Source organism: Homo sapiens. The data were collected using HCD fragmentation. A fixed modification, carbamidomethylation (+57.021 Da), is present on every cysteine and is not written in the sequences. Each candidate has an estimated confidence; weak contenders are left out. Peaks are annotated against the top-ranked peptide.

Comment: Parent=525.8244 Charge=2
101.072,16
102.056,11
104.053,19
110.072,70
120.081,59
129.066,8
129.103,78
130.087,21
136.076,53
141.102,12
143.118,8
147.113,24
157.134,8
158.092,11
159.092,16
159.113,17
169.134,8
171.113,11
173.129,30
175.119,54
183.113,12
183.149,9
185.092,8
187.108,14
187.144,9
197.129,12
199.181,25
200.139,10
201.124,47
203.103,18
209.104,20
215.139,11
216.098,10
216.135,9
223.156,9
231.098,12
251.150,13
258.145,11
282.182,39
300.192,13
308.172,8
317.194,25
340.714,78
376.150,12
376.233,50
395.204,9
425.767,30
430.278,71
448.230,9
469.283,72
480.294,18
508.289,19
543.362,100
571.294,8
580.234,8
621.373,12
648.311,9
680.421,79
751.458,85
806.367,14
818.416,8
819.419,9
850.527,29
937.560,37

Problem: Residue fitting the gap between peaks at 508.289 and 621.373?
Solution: The observed gap, 113.084, agrees with the residue mass of leucine or isoleucine (L/I), 113.084.

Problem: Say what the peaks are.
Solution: 175.119 [y1 +R] | 317.194 [y3 +AA] | 430.278 [y4 +L] | 543.362 [y5 +L] | 680.421 [y6 +H] | 340.714 [y6 2+] | 751.458 [y7 +A] | 376.233 [y7 2+] | 850.527 [y8 +V] | 425.767 [y8 2+] | 937.560 [y9 +S] | 469.283 [y9 2+] | 201.124 [b2 +IS] | 300.192 [b3 +V] | 508.289 [b5 +AH] | 621.373 [b6 +L] | 158.092 [y1-NH3] | 183.113 [b2-H2O] | 282.182 [b3-H2O] | 173.129 [a2] | 480.294 [a5] | 143.118 [int(VA-CO)] | 159.113 [int(SV-CO)] | 171.113 [int(VA)] | 187.108 [int(SV)] | 209.104 [int(AH)] | 223.156 [int(HL-CO)] | 251.150 [int(HL)] | 258.145 [int(SVA)] | 308.172 [int(VAH)] | 395.204 [int(SVAH)] | 110.072 [imm. H]

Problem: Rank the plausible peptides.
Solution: ISVAHLLAAR
ID confidence: 0.99

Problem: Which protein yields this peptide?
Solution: Protein FAM98A (FAM98A, Q8NCA5), residues 263 to 272.

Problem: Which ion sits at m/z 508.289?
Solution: m/z 508.289 = b5; the first 5 residues (ISVAH), charge 1+.

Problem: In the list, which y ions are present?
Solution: y1, y3, y4, y5, y6, y7, y8 and y9.